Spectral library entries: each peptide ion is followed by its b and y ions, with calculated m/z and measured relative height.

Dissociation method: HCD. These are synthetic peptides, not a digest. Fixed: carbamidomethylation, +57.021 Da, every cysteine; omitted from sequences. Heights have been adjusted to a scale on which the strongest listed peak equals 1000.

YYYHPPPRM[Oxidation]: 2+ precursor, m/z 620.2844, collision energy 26
1) 166.053   60 "y1"
2) 307.160   50 "y5 2+"
3) 327.134   80 "b2"
4) 375.689   180 "y6 2+"
5) 457.221   100 "y7 2+"
6) 490.197   30 "b3"
7) 516.260   90 "y4"
8) 537.761   40 "b8 2+"
9) 538.753   20 "y8 2+"
10) 613.313   1000 "y5"
11) 627.256   390 "b4"
12) 724.309   50 "b5"
13) 750.372   60 "y6"
14) 913.435   30 "y7"
15) 1074.516   20 "b8"

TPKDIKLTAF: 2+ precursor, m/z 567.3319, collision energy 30
1) 166.086   450 "y1"
2) 199.108   250 "b2"
3) 237.123   380 "y2"
4) 327.203   120 "b3"
5) 338.171   140 "y3"
6) 342.208   60 "b6 2+"
7) 398.750   160 "b7 2+"
8) 442.230   200 "b4"
9) 449.274   370 "b8 2+"
10) 451.255   60 "y4"
11) 468.282   850 "y8 2+"
12) 484.792   780 "b9 2+"
13) 516.808   1000 "y9 2+"
14) 555.314   250 "b5"
15) 579.350   110 "y5"
16) 683.409   190 "b6"
17) 692.434   160 "y6"
18) 796.493   240 "b7"
19) 807.461   300 "y7"
20) 897.540   130 "b8"
21) 935.556   290 "y8"
22) 968.578   50 "b9"

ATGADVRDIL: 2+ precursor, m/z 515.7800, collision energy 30
1) 132.102   130 "y1"
2) 173.092   390 "b2"
3) 230.114   80 "b3"
4) 245.186   20 "y2"
5) 301.151   40 "b4"
6) 393.691   20 "b8 2+"
7) 401.227   30 "y7 2+"
8) 416.178   20 "b5"
9) 450.233   10 "b9 2+"
10) 480.261   90 "y9 2+"
11) 516.314   210 "y4"
12) 615.382   350 "y5"
13) 671.347   20 "b7"
14) 730.409   350 "y6"
15) 786.374   90 "b8"
16) 801.446   180 "y7"
17) 858.468   1000 "y8"
18) 899.458   60 "b9"
19) 959.516   50 "y9"

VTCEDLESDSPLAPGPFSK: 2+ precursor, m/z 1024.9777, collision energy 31
1) 201.123   30 "b2"
2) 234.145   30 "y2"
3) 361.154   20 "b3"
4) 478.266   110 "y4"
5) 490.197   40 "b4"
6) 535.287   80 "y5"
7) 605.224   60 "b5"
8) 632.340   1000 "y6"
9) 703.377   180 "y7"
10) 718.308   30 "b6"
11) 847.350   20 "b7"
12) 913.514   110 "y9"
13) 1000.546   80 "y10"
14) 1115.573   50 "y11"
15) 1202.605   120 "y12"
16) 1331.648   80 "y13"
17) 1444.732   20 "y14"
18) 1559.759   30 "y15"

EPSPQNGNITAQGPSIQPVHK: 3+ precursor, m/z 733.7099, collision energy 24
1) 147.113   102 "y1"
2) 227.103   45 "b2"
3) 284.172   159 "y2"
4) 314.135   45 "b3"
5) 361.221   23 "y6 2+"
6) 404.737   11 "y7 2+"
7) 453.264   750 "y8 2+"
8) 480.293   682 "y4"
9) 481.775   921 "y9 2+"
10) 539.246   34 "b5"
11) 545.804   261 "y10 2+"
12) 581.322   250 "y11 2+"
13) 608.352   216 "y5"
14) 631.846   273 "y12 2+"
15) 653.289   23 "b6"
16) 688.388   114 "y13 2+"
17) 710.310   11 "b7"
18) 721.436   125 "y6"
19) 745.410   114 "y14 2+"
20) 773.920   648 "y15 2+"
21) 808.468   114 "y7"
22) 824.353   171 "b8"
23) 830.942   591 "y16 2+"
24) 894.971   102 "y17 2+"
25) 905.520   875 "y8"
26) 937.437   205 "b9"
27) 943.498   432 "y18 2+"
28) 962.542   1000 "y9"
29) 987.014   250 "y19 2+"
30) 1027.009   57 "b20 2+"
31) 1035.540   11 "y20 2+"
32) 1038.485   114 "b10"
33) 1090.600   227 "y10"
34) 1109.522   148 "b11"
35) 1161.637   171 "y11"
36) 1237.581   136 "b12"
37) 1262.685   102 "y12"
38) 1294.602   91 "b13"

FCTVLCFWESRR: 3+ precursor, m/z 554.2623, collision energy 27
1) 308.106   110 "b2"
2) 409.154   10 "b3"
3) 520.740   40 "y7 2+"
4) 577.282   130 "y8 2+"
5) 626.816   170 "y9 2+"
6) 677.340   1000 "y10 2+"
7) 757.356   330 "y11 2+"

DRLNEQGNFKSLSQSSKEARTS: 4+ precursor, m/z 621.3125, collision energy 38
1) 106.050   340 "y1"
2) 207.098   100 "y2"
3) 272.135   160 "b2"
4) 314.656   180 "b5 2+"
5) 346.190   130 "y6 2+"
6) 363.199   80 "y3"
7) 385.219   90 "b3"
8) 407.196   130 "b7 2+"
9) 433.222   80 "y8 2+"
10) 434.236   590 "y4"
11) 497.252   70 "y9 2+"
12) 499.262   480 "b4"
13) 540.768   310 "y10 2+"
14) 563.278   1000 "y5"
15) 597.310   240 "y11 2+"
16) 628.305   630 "b5"
17) 640.826   750 "y12 2+"
18) 645.315   440 "b11 2+"
19) 691.373   490 "y6"
20) 701.857   90 "b12 2+"
21) 704.873   410 "y13 2+"
22) 745.373   140 "b13 2+"
23) 756.363   290 "b6"
24) 778.405   610 "y7"
25) 813.385   320 "b7"
26) 863.940   100 "y16 2+"
27) 865.437   490 "y8"
28) 927.428   390 "b8"
29) 993.496   120 "y9"
30) 1074.496   210 "b9"
31) 1080.528   250 "y10"
32) 1280.644   90 "y12"

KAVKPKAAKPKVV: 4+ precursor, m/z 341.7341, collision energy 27
1) 118.086   591 "y1"
2) 200.139   136 "b2"
3) 217.155   136 "y2"
4) 221.655   909 "y4 2+"
5) 299.208   182 "b3"
6) 308.211   227 "b9 3+"
7) 313.211   136 "y9 3+"
8) 326.729   91 "b6 2+"
9) 340.562   91 "b10 3+"
10) 345.250   227 "y3"
11) 356.739   91 "y7 2+"
12) 362.247   136 "b7 2+"
13) 383.261   136 "b11 3+"
14) 388.932   136 "y11 3+"
15) 397.766   454 "b8 2+"
16) 412.611   728 "y12 3+"
17) 416.283   227 "b12 3+"
18) 420.787   91 "y8 2+"
19) 427.303   91 "b4"
20) 442.302   1000 "y4"
21) 461.813   136 "b9 2+"
22) 469.313   454 "y9 2+"
23) 510.340   273 "b10 2+"
24) 524.355   227 "b5"
25) 533.361   364 "y10 2+"
26) 712.472   91 "y7"
27) 723.488   91 "b7"
28) 794.525   91 "b8"

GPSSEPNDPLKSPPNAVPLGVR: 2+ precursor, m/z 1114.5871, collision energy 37
1) 155.081   50 "b2"
2) 175.119   120 "y1"
3) 242.114   60 "b3"
4) 331.209   40 "y3"
5) 458.188   70 "b5"
6) 541.346   470 "y5"
7) 711.451   70 "y7"
8) 722.935   50 "y14 2+"
9) 784.311   60 "b8"
10) 885.997   60 "y17 2+"
11) 922.547   140 "y9"
12) 1019.600   1000 "y10"
13) 1106.632   690 "y11"
14) 1234.727   250 "y12"
15) 1347.811   70 "y13"
16) 1444.863   750 "y14"
17) 1770.986   80 "y17"

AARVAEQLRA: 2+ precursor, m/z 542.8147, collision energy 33
1) 143.081   50 "b2"
2) 246.156   20 "y2"
3) 299.183   60 "b3"
4) 359.240   20 "y3"
5) 363.698   30 "b7 2+"
6) 398.251   20 "b4"
7) 469.288   20 "b5"
8) 471.778   30 "y8 2+"
9) 487.299   70 "y4"
10) 498.291   120 "b9 2+"
11) 507.296   1000 "y9 2+"
12) 598.331   90 "b6"
13) 616.341   60 "y5"
14) 687.378   110 "y6"
15) 726.389   110 "b7"
16) 786.447   110 "y7"
17) 839.473   50 "b8"

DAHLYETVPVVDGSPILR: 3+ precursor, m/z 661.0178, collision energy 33
1) 175.119   100 "y1"
2) 249.674   40 "y4 2+"
3) 288.203   20 "y2"
4) 324.130   290 "b3"
5) 415.688   30 "b7 2+"
6) 437.214   330 "b4"
7) 465.222   20 "b8 2+"
8) 498.340   220 "y4"
9) 513.748   30 "b9 2+"
10) 526.809   380 "y10 2+"
11) 585.372   70 "y5"
12) 600.278   170 "b5"
13) 642.393   690 "y6"
14) 729.320   210 "b6"
15) 757.420   810 "y7"
16) 830.368   310 "b7"
17) 856.489   1000 "y8"
18) 929.436   260 "b8"
19) 955.557   200 "y9"
20) 1052.610   360 "y10"
21) 1125.557   50 "b10"

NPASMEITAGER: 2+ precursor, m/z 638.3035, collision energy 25
1) 175.119   53 "y1"
2) 212.103   526 "b2"
3) 283.140   316 "b3"
4) 361.183   158 "y3"
5) 370.172   211 "b4"
6) 432.220   263 "y4"
7) 533.268   526 "y5"
8) 581.282   737 "y11 2+"
9) 630.255   211 "b6"
10) 646.352   474 "y6"
11) 743.339   105 "b7"
12) 775.394   579 "y7"
13) 844.387   53 "b8"
14) 906.435   526 "y8"
15) 993.467   1000 "y9"
16) 1064.504   263 "y10"

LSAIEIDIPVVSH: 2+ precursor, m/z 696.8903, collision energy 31
1) 156.077   160 "y1"
2) 201.123   130 "b2"
3) 243.109   300 "y2"
4) 272.160   380 "b3"
5) 342.177   220 "y3"
6) 385.245   130 "b4"
7) 441.246   20 "y4"
8) 514.287   160 "b5"
9) 538.298   1000 "y5"
10) 561.314   10 "y10 2+"
11) 627.371   30 "b6"
12) 651.382   250 "y6"
13) 742.398   60 "b7"
14) 766.409   360 "y7"
15) 855.482   10 "b8"
16) 879.493   340 "y8"
17) 1008.536   380 "y9"
18) 1121.620   80 "y10"
19) 1192.657   40 "y11"
20) 1279.689   20 "y12"

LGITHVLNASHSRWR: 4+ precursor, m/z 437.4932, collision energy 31
1) 171.113   170 "b2"
2) 175.119   70 "y1"
3) 261.655   20 "b5 2+"
4) 361.198   20 "y2"
5) 371.199   20 "y5 2+"
6) 409.223   80 "y10 3+"
7) 414.715   30 "y6 2+"
8) 450.233   80 "y7 2+"
9) 454.909   540 "y11 3+"
10) 488.592   530 "y12 3+"
11) 507.255   280 "y8 2+"
12) 522.303   40 "b5"
13) 526.287   90 "y13 3+"
14) 545.294   930 "y14 3+"
15) 563.797   870 "y9 2+"
16) 604.331   40 "y4"
17) 613.331   1000 "y10 2+"
18) 621.372   30 "b6"
19) 681.861   450 "y11 2+"
20) 732.384   390 "y12 2+"